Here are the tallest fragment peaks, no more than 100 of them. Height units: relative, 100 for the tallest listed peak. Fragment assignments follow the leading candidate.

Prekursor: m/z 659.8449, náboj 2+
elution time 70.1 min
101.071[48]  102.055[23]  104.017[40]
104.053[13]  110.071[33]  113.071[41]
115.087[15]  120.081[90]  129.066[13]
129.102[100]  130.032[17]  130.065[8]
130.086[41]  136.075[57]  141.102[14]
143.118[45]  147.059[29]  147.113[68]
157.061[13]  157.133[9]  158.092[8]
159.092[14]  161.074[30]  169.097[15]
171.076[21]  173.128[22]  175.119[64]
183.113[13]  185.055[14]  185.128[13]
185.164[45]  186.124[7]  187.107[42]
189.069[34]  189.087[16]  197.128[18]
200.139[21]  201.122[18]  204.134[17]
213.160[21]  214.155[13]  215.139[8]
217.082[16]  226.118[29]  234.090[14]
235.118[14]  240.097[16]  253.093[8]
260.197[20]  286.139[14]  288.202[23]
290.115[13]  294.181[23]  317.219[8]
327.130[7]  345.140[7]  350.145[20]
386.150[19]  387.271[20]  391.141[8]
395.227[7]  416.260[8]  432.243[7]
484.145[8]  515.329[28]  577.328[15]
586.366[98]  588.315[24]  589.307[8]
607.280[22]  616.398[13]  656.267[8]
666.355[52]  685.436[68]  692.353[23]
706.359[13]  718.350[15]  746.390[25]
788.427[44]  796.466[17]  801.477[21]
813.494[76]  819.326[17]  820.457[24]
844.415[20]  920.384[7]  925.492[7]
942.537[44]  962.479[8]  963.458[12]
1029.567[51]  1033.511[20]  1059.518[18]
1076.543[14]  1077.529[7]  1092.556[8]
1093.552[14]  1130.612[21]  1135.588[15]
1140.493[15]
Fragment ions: y1 at 175.12, y2 at 288.20, y3 at 387.27, y4 at 515.33, y5 at 586.37, y6 at 685.44, y7 at 813.49, y8 at 942.54, y9 at 1029.57, y10 at 1130.61, b2 at 189.07, b3 at 290.12, y1-NH3 at 158.09, y7-NH3 at 796.47, a2 at 161.07, internal-SEQ-H2O at 327.13, internal-SEQ at 345.14, imm. Q at 101.07, imm. E at 102.06, imm. M at 104.05
What it could be:
1. GMTSEQVAQVLR (confidence 99%)
Formula: C54H95N17O19S; Calculated mass: 1317.6711 Da; Precursor error: +3.2 ppm; Explained intensity: 29%; Bond coverage: 10 of 11; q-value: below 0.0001; Protein match: MPDZ (MEDL_13354, A0A8S3QUQ3); Location: 331-342; Species: Mytilus edulis; Order not fixed by the main ion series: G1-M2

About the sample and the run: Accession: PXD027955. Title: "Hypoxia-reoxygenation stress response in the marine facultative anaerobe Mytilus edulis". The sample was taken from Mytilus edulis. Sample details: material: digestive gland mitochondria; extract: phosphoprotein enrichment; treatment: hypoxia-reoxygenation (10 min anoxia, 15 min reoxygenation). Enzyme used for proteolysis: trypsin. Source instrument: Q Exactive.